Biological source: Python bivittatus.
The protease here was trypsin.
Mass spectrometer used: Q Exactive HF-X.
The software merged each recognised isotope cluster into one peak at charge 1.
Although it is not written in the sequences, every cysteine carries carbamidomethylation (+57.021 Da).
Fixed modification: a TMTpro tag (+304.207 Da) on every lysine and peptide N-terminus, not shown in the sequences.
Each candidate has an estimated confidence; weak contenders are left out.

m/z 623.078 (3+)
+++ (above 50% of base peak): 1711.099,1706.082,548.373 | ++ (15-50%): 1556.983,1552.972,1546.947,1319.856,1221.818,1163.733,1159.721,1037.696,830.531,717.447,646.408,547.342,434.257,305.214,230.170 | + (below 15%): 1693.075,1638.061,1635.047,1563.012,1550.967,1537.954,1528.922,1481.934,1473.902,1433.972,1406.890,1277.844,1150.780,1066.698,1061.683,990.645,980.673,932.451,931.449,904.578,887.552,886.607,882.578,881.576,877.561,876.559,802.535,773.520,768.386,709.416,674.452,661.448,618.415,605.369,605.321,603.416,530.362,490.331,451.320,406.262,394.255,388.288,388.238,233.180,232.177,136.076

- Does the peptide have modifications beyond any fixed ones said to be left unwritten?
  No, there is none to report.

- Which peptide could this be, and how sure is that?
  * ELVALGKPK (confidence 99%)

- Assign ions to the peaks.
  305.214 whole tag; 406.262 a1; 434.257 b1; 451.320 y1; 530.362 y2-H2O; 547.342 b2; 548.373 y2; 603.416 int. LGK; 618.415 a3; 646.408 b3; 674.452 int. ALGK; 717.447 b4; 802.535 a5; 830.531 b5; 887.552 b6; 980.673 y3; 1037.696 y4; 1150.780 y5; 1221.818 y6; 1319.856 b7; 1433.972 y8

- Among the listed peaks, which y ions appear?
  y1, y2, y3, y4, y5, y6 and y8.

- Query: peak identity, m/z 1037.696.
  m/z 1037.696 is due to y4, that is, the last 4 residues (GKPK), charge 1+.

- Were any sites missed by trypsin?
  None present.

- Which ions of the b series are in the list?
  b1, b2, b3, b4, b5, b6 and b7.